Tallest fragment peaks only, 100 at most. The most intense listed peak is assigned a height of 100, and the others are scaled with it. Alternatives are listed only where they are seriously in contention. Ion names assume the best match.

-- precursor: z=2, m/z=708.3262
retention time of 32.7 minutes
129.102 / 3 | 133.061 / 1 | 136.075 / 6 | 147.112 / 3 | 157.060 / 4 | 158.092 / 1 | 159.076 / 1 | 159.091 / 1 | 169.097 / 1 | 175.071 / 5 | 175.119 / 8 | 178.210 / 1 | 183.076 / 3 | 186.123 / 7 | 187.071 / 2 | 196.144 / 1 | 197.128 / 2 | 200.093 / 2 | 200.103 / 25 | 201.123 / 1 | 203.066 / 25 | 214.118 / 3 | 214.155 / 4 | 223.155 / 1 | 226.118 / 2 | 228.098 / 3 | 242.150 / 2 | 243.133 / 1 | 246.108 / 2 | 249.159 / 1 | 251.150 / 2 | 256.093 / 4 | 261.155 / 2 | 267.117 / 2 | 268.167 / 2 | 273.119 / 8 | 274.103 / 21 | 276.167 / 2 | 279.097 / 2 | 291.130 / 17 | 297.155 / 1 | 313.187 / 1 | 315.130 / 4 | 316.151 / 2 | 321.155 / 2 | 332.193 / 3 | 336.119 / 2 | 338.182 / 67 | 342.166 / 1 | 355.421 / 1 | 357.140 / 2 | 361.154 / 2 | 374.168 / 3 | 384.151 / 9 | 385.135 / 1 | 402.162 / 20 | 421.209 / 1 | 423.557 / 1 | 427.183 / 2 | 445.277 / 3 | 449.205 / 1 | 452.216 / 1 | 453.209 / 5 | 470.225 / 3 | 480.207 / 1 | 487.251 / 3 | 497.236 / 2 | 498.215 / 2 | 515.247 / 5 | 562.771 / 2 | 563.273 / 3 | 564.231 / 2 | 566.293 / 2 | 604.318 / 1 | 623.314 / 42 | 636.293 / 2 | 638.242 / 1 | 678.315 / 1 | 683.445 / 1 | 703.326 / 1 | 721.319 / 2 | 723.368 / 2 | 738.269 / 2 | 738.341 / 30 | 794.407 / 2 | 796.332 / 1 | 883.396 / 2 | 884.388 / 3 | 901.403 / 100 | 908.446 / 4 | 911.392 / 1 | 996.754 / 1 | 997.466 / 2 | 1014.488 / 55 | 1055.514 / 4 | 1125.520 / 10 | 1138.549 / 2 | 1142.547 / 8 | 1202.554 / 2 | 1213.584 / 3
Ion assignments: y1 = 175.119; y2 = 338.182; y3 = 453.209; y4 = 566.293; y5 = 623.314; y6 = 738.341; y7 = 901.403; y8 = 1014.488; y9 = 1142.547; y10 = 1213.584; b2 = 203.066; b3 = 274.103; b4 = 402.162; b5 = 515.247; b6 = 678.315; y1-NH3 = 158.092; y2-NH3 = 321.155; y6-NH3 = 721.319; y7-H2O = 883.396; y8-NH3 = 997.466; y9-NH3 = 1125.520; y9-H2O++ = 562.771; b3-H2O = 256.093; b4-H2O = 384.151; b4-NH3 = 385.135; b5-H2O = 497.236; b5-NH3 = 498.215; a2 = 175.071; a3 = 246.108; a4 = 374.168; a5 = 487.251; int(DA-CO) = 159.076; int(DA) = 187.071; int(AQ) = 200.103; int(QI-CO) = 214.155; int(QI) = 242.150; int(YD) = 279.097; int(AQI) = 313.187; int(DAQ) = 315.130; int(YDG) = 336.119; int(IYDG) = 449.205; Y immonium = 136.075; y9-H2O++ isotope = 563.273
Call: SDAQIYDGLDYR
Est. probability: 0.99
Alternative assignments: none close
Modified residues: none
Chemical formula: C61H90N16O23
Monoisotopic mass: 1414.6365 Da
Matched intensity: 79%
Bonds covered: 10 of 11
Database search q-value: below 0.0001
Protein match: Peptidase S9, prolyl oligopeptidase active site domain protein (Fjoh_0636, A5FM97)
Species: Flavobacterium johnsoniae
Precursor neutral mass: 1414.638 Da
Probably mixed in: NVM[Oxidation]FNAYDIANK (2+), giving y1 = 147.112; b2 = 214.118; y2 = 261.155; y3 = 332.193; b3 = 361.154; y4 = 445.277; y6 = 723.368; y7 = 794.407; y8 = 908.446; y9 = 1055.514; y10 = 1202.554

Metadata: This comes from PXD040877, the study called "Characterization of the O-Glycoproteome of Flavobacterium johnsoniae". The sample derives from Flavobacterium johnsoniae UW101. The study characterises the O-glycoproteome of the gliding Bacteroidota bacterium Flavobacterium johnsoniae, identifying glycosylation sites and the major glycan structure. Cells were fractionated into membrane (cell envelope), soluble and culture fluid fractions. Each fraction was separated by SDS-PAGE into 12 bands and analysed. Experimental condition: strain: UW101; extract: SDS-PAGE gel bands, trypsin digest. Digestion enzyme: trypsin. Instrument | Orbitrap Fusion Lumos.